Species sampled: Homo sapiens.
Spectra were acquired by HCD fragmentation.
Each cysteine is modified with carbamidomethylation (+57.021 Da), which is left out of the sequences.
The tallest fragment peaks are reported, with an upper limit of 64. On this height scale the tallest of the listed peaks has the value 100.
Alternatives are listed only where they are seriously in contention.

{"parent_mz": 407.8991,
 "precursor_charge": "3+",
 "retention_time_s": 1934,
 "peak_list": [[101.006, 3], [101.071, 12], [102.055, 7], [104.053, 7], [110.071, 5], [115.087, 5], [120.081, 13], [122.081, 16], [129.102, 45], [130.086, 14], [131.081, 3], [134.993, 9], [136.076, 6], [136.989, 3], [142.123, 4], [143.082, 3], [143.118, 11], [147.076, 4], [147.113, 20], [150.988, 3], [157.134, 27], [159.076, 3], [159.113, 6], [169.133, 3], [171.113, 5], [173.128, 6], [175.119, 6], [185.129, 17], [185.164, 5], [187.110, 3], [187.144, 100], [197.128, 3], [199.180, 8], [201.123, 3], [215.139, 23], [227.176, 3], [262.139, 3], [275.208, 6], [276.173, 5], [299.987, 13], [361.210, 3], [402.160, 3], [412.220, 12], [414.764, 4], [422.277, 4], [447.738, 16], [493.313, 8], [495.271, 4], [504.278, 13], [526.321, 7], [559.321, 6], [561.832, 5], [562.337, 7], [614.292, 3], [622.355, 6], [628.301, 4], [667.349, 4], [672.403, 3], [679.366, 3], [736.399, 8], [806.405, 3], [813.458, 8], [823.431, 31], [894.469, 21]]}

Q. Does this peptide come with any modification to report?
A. Modifications to report: none.

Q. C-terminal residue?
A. Lysine, K.

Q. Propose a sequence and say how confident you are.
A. TLLASNEAFKK
Match confidence: 99%
Other contenders: none

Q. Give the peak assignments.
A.
y1 147.11
y2 275.21
y3 422.28
y4 493.31
y5 622.36
y6 736.40
y7 823.43
y7^2+ 412.22
y8 894.47
y8^2+ 447.74
y9^2+ 504.28
b2 215.14
y1-18 129.10
y1-17 130.09
y7-17 806.41
y9-18^2+ 495.27
b2-18 197.13
a2 187.14
int AS-28 131.08
int LA-28 157.13
int AS 159.08
int LA 185.13
int LL-28 199.18
int LL 227.18
int FK 276.17
int ASNE 402.16
imm. E 102.06
imm. F 120.08

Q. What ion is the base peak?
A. The identity of the m/z 187.144 peak is a2: the first 2 residues (TL), charge 1+, minus CO.

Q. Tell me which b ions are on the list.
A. b2.

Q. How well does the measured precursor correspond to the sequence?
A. By calculation the m/z is 407.8994, which means an error of -0.8 ppm.

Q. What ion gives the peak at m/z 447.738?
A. mz=447.738; ion=y8^2+; description=the last 8 residues (ASNEAFKK), charge 2+